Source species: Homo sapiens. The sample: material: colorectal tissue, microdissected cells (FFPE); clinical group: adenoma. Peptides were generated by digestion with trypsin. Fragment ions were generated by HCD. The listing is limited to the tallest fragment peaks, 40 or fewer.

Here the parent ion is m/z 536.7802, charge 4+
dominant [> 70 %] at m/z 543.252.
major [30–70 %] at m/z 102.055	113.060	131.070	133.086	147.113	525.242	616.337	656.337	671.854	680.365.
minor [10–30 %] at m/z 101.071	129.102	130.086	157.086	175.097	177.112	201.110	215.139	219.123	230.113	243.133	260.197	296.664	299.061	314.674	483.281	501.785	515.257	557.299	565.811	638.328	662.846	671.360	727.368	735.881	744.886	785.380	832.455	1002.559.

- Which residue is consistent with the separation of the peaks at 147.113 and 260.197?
  The two peaks differ by 113.084; this matches leucine or isoleucine (L/I), residue mass 113.084.

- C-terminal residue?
  Lysine (K)

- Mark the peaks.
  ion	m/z
y1 +K	147.11
y2 +L	260.20
y8	1002.56
y8++	501.79
y9++ +Q	565.81
y10++ +T	616.34
y11++ +Q	680.37
y12++ +E	744.89
b4	543.25
b5 +L	656.34
b6 +E	785.38
y1-H2O	129.10
y1-NH3	130.09
y9-NH3++	557.30
y11-H2O++	671.36
y11-NH3++	671.85
y12-H2O++	735.88
b4-H2O	525.24
b5-H2O	638.33
a1	102.06
a4	515.26
internal LT	215.14
internal QT	230.11
internal EL	243.13
immonium Q	101.07

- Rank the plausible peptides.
  ERQELEQTQNELTRELK (firm)

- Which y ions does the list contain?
  y1, y2, y8, y9, y10, y11 and y12.

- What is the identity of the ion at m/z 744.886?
  Ion y12++ is the peak at m/z 744.886: the last 12 residues (EQTQNELTRELK), charge 2+.

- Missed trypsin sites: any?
  2, located after R2 and R14.